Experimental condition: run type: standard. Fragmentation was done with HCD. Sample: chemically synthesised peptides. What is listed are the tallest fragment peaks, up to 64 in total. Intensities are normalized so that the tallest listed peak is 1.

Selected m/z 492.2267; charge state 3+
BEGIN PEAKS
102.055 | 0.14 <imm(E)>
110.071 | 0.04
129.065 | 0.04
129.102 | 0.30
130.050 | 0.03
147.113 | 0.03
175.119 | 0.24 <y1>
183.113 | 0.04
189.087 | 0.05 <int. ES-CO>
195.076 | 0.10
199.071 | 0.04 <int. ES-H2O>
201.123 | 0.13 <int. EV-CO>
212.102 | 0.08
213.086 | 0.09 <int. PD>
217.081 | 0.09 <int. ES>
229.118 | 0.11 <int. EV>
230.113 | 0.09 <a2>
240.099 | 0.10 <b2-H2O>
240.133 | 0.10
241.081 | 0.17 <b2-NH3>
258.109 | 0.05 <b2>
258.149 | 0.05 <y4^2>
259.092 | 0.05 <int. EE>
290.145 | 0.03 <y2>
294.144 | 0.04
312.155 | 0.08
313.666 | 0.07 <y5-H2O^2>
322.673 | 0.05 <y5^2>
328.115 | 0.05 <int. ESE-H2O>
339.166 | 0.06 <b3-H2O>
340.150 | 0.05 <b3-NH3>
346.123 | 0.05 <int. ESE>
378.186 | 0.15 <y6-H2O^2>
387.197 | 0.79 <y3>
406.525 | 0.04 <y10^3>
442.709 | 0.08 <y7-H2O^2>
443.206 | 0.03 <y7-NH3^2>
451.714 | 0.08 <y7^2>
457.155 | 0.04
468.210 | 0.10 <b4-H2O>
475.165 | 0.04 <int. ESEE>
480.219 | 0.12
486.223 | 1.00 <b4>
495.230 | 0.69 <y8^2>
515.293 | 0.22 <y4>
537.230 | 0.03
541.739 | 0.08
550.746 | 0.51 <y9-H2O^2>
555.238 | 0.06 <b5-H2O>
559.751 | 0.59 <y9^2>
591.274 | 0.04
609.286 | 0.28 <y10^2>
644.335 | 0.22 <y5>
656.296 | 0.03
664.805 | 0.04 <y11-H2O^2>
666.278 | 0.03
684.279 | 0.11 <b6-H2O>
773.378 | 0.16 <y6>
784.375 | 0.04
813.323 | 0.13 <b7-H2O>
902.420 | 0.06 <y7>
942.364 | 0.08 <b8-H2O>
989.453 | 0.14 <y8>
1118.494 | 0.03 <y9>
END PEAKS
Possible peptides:
- QEVESEEEKPDR, 0.99
Mods: none | Elemental formula: C59H95N17O27 | Precursor mass error: -0.0 ppm | Explained intensity: 85% | Bonds covered: 10 of 11 | Observed mass: 1473.658 Da